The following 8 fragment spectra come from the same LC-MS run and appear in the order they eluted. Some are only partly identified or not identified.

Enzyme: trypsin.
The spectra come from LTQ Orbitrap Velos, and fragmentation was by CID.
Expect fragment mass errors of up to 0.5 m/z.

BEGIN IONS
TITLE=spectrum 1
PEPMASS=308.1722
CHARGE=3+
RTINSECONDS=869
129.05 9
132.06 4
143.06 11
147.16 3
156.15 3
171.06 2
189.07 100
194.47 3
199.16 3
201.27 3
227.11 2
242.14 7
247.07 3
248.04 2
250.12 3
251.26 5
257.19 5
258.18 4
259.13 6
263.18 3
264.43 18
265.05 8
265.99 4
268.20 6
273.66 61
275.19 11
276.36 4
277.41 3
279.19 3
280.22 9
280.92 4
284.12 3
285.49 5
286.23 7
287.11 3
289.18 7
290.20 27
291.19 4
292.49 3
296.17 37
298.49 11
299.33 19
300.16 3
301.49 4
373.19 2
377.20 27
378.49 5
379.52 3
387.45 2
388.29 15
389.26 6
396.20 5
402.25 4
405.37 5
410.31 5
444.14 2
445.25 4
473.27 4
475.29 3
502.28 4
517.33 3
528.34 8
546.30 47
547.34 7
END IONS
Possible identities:
#1 M[+15.9949]TQGITKK, probability 50%
#2 anything else, probability 50%
Matched peaks: 129.05: y1-H2O, 147.16: y1, 189.07: b3²⁺ or y3²⁺, 273.66: y5²⁺, 275.19: y2, 377.20: b3, 388.29: y7²⁺, 528.34: y5-H2O, 546.30: y5

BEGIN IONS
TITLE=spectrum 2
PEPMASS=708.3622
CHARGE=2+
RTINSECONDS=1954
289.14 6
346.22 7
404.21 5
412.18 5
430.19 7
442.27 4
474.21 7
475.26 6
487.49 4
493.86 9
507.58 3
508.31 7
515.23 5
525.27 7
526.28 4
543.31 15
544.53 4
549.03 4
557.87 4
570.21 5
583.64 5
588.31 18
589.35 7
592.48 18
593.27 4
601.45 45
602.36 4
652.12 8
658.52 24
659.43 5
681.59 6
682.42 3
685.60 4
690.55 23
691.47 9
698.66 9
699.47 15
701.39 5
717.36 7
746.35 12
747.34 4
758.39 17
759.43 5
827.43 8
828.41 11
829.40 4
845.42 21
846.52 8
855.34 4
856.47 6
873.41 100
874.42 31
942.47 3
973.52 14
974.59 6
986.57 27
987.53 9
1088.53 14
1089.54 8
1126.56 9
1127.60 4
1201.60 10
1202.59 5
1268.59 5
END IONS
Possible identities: not identified

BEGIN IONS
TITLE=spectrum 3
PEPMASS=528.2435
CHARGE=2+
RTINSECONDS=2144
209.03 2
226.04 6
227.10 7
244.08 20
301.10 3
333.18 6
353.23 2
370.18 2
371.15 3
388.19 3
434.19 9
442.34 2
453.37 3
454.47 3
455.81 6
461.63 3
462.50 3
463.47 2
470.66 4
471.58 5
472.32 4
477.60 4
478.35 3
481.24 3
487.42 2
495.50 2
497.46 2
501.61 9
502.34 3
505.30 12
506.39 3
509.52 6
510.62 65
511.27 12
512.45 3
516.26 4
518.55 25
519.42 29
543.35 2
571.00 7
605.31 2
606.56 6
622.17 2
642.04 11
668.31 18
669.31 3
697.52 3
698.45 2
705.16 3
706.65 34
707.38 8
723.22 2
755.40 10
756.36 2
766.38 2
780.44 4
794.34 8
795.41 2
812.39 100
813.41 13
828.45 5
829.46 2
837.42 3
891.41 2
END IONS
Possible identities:
#1 DQGSYATWK, probability 99%
Modifications: none
Error: +0.4 ppm
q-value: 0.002
Stretches of unproven order: D1-Q2, W8-K9
Matched peaks: 226.04: b2-H2O, 227.10: b2-NH3, 244.08: b2, 301.10: b3, 333.18: y2, 370.18: b4-H2O, 371.15: b4-NH3, 388.19: b4, 434.19: y3, 505.30: y4, 506.39: y4 M+1, 519.42: p-H2O²⁺, 622.17: b6, 668.31: y5, 669.31: y5 M+1, 723.22: b7, 755.40: y6, 756.36: y6 M+1, 794.34: y7-H2O, 812.39: y7, 813.41: y7 M+1, 891.41: b8-H2O

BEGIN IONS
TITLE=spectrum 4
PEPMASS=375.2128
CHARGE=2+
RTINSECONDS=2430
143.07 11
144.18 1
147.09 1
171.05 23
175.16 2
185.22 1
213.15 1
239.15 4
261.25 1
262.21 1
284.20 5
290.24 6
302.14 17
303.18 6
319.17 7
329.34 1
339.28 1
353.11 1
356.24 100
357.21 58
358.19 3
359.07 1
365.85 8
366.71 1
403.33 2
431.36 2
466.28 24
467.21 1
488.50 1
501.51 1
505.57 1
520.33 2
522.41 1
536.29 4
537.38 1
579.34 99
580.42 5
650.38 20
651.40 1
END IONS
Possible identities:
#1 VALFGDK, probability 95%
Modifications: none
Error: -1.2 ppm
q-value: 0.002
Protein: Triacylglycerol lipase (PNLIPRP1, A0A8D0X187)
Residues: 375-381
Stretches of unproven order: G5-K7
Matched peaks: 143.07: a2, 171.05: b2, 284.20: b3, 290.24: y5²⁺, 302.14: y3-NH3, 319.17: y3, 466.28: y4, 467.21: y4 M+1, 579.34: y5, 580.42: y5 M+1, 650.38: y6, 651.40: y6 M+1

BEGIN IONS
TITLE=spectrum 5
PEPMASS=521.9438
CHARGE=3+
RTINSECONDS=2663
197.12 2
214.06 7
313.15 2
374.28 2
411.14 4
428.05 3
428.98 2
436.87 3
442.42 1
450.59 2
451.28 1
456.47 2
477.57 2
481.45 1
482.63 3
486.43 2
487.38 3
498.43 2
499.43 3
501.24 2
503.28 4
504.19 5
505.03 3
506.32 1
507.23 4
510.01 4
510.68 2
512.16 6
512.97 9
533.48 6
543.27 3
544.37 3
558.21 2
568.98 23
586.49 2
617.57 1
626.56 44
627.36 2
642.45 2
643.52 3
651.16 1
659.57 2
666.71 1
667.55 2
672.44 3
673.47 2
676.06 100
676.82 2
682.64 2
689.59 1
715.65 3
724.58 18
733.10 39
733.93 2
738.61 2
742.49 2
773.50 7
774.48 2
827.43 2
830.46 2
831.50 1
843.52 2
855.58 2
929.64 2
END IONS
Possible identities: unknown

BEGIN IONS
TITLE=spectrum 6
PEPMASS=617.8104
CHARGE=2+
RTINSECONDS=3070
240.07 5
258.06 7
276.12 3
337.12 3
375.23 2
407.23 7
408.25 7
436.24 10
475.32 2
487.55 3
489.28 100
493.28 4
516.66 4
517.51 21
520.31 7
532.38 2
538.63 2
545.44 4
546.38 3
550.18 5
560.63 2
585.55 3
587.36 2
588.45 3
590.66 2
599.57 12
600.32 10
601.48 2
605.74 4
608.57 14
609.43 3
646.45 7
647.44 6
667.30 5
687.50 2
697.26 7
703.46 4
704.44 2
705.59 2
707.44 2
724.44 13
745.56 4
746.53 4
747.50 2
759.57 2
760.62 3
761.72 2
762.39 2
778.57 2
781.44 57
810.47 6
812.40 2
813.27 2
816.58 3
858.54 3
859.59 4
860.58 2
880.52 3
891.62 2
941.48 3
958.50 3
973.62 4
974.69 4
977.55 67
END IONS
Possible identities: unassigned

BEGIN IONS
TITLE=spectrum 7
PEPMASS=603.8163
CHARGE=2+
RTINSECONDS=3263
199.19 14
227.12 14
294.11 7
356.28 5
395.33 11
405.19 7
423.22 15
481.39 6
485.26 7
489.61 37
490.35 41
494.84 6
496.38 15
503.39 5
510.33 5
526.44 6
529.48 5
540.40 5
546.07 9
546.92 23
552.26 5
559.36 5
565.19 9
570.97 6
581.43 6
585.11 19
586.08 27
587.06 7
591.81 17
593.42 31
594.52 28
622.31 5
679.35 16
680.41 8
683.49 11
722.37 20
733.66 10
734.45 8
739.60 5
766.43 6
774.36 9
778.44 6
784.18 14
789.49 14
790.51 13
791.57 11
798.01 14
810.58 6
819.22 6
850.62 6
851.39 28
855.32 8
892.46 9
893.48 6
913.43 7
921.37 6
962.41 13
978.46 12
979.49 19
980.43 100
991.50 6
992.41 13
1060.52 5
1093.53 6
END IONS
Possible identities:
#1 LLEEEGIEFK, probability 99%
Modifications: none
Error: +0.1 ppm
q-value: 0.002
Stretches of unproven order: G6-I7
Matched peaks: 199.19: a2, 227.12: b2, 294.11: y2, 356.28: b3, 405.19: y3-H2O, 423.22: y3, 485.26: b4, 593.42: y5, 722.37: y6, 766.43: b7-H2O, 851.39: y7, 913.43: b8, 962.41: y8-H2O, 980.43: y8, 1060.52: b9, 1093.53: y9

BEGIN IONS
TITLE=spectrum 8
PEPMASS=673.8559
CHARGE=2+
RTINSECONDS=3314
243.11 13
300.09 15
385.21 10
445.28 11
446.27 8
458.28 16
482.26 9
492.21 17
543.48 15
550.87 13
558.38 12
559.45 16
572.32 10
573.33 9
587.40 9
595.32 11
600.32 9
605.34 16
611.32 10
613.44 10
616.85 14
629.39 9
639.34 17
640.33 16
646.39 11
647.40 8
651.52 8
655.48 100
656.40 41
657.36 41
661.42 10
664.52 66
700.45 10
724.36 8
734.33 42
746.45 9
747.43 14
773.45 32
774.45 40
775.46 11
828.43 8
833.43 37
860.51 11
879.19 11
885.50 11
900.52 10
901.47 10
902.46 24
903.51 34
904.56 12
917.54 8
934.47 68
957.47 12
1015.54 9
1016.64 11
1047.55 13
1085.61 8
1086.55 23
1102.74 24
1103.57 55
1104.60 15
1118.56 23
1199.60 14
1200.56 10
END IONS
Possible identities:
#1 NQSQNAIFISPK, probability 80%
#2 anything else, probability 20%
Matched peaks: 243.11: b2, 445.28: y8²⁺, 458.28: b4, 572.32: b5, 616.85: y11²⁺, 664.52: p-H2O²⁺, 885.50: b8-H2O, 903.51: b8, 904.56: b8 M+1, 1016.64: b9, 1085.61: b10-H2O, 1086.55: b10-NH3 or y10-H2O, 1103.57: b10